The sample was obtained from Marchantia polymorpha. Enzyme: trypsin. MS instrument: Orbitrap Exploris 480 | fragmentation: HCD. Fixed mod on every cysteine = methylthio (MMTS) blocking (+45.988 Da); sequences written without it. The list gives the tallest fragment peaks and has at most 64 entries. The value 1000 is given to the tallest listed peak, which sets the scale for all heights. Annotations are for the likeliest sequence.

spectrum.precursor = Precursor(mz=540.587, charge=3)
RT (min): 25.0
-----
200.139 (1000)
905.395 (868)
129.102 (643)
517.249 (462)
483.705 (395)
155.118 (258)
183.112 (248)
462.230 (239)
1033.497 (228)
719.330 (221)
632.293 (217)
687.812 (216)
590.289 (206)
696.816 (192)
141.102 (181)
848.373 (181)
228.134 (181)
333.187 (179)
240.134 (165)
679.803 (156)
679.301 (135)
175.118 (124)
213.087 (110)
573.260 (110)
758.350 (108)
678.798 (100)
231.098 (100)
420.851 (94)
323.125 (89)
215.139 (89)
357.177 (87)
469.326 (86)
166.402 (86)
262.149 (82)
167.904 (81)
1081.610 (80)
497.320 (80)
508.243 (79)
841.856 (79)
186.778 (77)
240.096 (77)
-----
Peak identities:
y1+ 175.118
y2+ 262.149
y3+ 333.187
y4+ 462.230
y5+ 590.289
y6+ 719.330
y7+ 848.373
y8+ 905.395
y9+ 1033.497
y9++ 517.249
y11++ 632.293
y12++ 696.816
b2+ 228.134
b3+ 357.177
b12++ 679.803
y5-NH3+ 573.260
y9-H2O++ 508.243
y12-H2O++ 687.812
a2+ 200.139
int(ET-H2O) 213.087
int(ET) 231.098
Candidate peptides:
1) NLETEKGEEQEASR (confidence 0.99)
Modifications: none | Chemical formula: C64H106N20O29 | Share of listed intensity explained: 62% | Precursor neutral mass: 1618.739 Da